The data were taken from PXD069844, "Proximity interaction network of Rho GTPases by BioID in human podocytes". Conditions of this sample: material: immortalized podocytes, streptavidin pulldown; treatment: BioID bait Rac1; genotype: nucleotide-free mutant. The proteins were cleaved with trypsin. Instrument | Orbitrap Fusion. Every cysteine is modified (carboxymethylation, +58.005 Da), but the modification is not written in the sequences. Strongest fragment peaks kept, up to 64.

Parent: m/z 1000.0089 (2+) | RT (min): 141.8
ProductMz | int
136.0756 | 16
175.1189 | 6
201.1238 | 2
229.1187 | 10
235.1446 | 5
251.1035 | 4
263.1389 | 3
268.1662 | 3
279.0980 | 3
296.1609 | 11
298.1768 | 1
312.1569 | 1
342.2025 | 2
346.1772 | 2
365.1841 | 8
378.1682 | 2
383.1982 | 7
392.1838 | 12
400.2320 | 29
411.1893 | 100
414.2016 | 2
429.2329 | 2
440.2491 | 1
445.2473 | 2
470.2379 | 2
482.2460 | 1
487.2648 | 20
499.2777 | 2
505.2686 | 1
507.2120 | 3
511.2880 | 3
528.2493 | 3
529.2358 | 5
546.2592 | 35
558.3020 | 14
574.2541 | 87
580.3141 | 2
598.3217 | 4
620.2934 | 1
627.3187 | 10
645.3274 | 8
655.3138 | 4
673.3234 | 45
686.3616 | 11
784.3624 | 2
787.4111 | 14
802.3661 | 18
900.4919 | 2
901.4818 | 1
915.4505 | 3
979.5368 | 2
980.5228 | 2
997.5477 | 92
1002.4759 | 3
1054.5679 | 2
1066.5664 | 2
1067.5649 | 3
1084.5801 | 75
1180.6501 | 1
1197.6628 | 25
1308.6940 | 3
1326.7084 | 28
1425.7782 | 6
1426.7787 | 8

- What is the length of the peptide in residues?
  18 residues in total.

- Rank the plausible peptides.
  1. [Gln->pyro-Glu]-QALDYVELSPLTQASPQR [99%]

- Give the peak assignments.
  imm(Y) = 136.0756, y1 = 175.1189, LS internal = 201.1238, LD internal = 229.1187, YV-CO internal = 235.1446, DY-CO internal = 251.1035, YV internal = 263.1389, a3 = 268.1662, DY internal = 279.0980, b3 = 296.1609, LSP internal = 298.1768, VEL internal = 342.2025, DYV internal = 378.1682, LDY internal = 392.1838, y3 = 400.2320, b4 = 411.1893, PLTQ internal = 440.2491, y4-NH3 = 470.2379, y4 = 487.2648, y9 2+ = 499.2777, YVEL internal = 505.2686, DYVE internal = 507.2120, PLTQA internal = 511.2880, a5 = 546.2592, y5 = 558.3020, b5 = 574.2541, PLTQAS internal = 598.3217, a6 = 645.3274, b6-H2O = 655.3138, b6 = 673.3234, y6 = 686.3616, b7-H2O = 784.3624, y7 = 787.4111, b7 = 802.3661, y8 = 900.4919, b8 = 915.4505, y9-H2O = 979.5368, y9-NH3 = 980.5228, y9 = 997.5477, b9 = 1002.4759, y10-H2O = 1066.5664, y10 = 1084.5801, y11 = 1197.6628, y12-H2O = 1308.6940, y12 = 1326.7084, y13 = 1425.7782, y13 iso1 = 1426.7787

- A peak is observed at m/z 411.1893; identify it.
  Ion b4 is the peak at m/z 411.1893: the first 4 residues (QALD), charge 1+.

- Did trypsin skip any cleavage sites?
  No site was missed.

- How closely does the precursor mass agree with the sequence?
  m/z calculated: 1000.0102. Resulting error: -1.3 ppm.